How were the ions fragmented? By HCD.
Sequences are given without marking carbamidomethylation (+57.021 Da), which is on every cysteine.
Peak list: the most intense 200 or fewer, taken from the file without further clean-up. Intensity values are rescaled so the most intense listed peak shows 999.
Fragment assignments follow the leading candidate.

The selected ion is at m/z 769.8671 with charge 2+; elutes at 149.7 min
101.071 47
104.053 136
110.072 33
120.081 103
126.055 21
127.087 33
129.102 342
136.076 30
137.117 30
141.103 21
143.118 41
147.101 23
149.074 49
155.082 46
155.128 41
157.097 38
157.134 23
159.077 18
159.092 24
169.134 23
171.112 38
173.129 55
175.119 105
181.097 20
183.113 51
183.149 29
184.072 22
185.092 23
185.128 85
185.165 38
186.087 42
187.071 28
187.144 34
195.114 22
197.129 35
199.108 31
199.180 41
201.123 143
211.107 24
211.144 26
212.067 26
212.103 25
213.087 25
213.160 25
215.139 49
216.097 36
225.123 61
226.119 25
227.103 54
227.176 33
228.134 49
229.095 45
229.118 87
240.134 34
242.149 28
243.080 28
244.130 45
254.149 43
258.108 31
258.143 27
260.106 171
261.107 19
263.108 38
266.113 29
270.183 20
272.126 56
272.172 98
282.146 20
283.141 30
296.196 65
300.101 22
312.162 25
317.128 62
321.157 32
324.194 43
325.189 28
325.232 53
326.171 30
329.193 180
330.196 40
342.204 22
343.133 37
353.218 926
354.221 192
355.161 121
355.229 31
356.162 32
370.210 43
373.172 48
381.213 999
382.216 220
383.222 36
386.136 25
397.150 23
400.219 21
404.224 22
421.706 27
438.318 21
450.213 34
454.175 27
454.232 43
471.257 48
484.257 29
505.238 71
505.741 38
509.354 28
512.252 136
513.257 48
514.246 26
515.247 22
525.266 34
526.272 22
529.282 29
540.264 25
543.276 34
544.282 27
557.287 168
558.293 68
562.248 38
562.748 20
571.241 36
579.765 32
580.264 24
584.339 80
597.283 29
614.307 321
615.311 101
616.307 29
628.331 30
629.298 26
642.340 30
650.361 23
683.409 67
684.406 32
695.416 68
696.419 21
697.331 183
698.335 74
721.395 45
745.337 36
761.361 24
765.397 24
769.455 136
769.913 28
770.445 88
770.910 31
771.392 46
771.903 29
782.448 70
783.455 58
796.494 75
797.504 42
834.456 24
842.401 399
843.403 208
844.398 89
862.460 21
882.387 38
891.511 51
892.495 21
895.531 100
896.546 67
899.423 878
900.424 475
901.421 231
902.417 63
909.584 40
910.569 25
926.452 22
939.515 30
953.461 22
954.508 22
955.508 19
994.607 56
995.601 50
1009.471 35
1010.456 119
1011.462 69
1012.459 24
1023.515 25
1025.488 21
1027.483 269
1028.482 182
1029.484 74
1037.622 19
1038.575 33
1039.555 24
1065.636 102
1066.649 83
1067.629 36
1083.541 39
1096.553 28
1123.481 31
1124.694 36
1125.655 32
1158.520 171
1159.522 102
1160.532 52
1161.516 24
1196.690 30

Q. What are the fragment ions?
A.
175.119 → y1+ +R
272.172 → y2+ +P
329.193 → y3+ +G
557.287 → y5+ +PM
614.307 → y6+ +G
842.401 → y8+ +PM
421.706 → y8++
899.423 → y9+ +G
450.213 → y9++
1027.483 → y10+ +Q
514.246 → y10++
1158.520 → y11+ +M
579.765 → y11++
629.298 → y12++ +V
225.123 → b2+ +[Gln->pyro-Glu]-QL
282.146 → b3+ +G
381.213 → b4+ +V
512.252 → b5+ +M
697.331 → b7+ +QG
540.264 → y5-NH3+
597.283 → y6-NH3+
882.387 → y9-NH3+
1010.456 → y10-NH3+
197.129 → a2+
254.149 → a3+
353.218 → a4+
484.257 → a5+
761.361 → prec-NH3++
127.087 → int(GP-CO)
129.102 → int(GV-CO)
143.118 → int(LG-CO)
155.082 → int(GP)
157.097 → int(GV)
171.112 → int(LG)
186.087 → int(QG)
260.106 → int(MQ)
270.183 → int(LGV)
283.141 → int(QGP)
317.128 → int(MQG)
571.241 → int(PMGPMG)
101.071 → immonium Q
104.053 → immonium M
261.107 → int(MQ) 13C
330.196 → y3+ 13C
354.221 → a4+ 13C
382.216 → b4+ 13C
383.222 → b4+ 13C2
513.257 → b5+ 13C
558.293 → y5+ 13C
580.264 → y11++ 13C
615.311 → y6+ 13C
698.335 → b7+ 13C
843.403 → y8+ 13C
900.424 → y9+ 13C
901.421 → y9+ 13C2
902.417 → y9+ 13C3
1011.462 → y10-NH3+ 13C
1012.459 → y10-NH3+ 13C2
1028.482 → y10+ 13C
1029.484 → y10+ 13C2
1159.522 → y11+ 13C
1160.532 → y11+ 13C2

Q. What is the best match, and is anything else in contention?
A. [Gln->pyro-Glu]-QLGVMQGPMGPMGPR (prob. 99%)

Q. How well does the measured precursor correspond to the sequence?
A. With a calculated m/z of 769.8675, the error comes to -0.5 ppm.